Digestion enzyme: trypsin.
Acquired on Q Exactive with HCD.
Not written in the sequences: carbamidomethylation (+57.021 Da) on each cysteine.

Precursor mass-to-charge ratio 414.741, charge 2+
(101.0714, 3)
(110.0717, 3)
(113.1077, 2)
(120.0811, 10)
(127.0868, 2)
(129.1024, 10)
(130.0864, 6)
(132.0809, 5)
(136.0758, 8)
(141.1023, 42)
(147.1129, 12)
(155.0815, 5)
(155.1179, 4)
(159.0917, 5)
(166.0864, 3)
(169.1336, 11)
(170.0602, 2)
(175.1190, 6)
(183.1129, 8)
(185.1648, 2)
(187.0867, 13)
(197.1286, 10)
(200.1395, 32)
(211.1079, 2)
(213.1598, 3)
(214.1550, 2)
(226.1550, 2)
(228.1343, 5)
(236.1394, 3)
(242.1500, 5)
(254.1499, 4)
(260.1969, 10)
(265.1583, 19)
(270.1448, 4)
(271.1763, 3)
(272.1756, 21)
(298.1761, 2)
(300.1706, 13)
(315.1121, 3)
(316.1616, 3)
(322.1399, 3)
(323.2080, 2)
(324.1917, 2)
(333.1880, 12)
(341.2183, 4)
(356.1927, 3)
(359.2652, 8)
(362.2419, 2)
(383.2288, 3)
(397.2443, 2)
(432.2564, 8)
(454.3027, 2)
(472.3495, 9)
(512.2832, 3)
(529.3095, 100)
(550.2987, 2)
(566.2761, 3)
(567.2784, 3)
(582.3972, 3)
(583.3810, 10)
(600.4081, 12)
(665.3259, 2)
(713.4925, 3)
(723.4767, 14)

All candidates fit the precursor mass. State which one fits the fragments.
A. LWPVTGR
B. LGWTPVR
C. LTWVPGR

The peptide is LWPVTGR (A). Matched b and y ions: 6 for A, 1 for B and 1 for C.

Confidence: probable
Fragment annotation: y1 175.12, y3 333.19, y4 432.26, y5 529.31, y5^2 265.16, b2 300.17, y3-17 316.16, y5-17 512.28, a2 272.18, internal-PVT 298.18, immonium W 159.09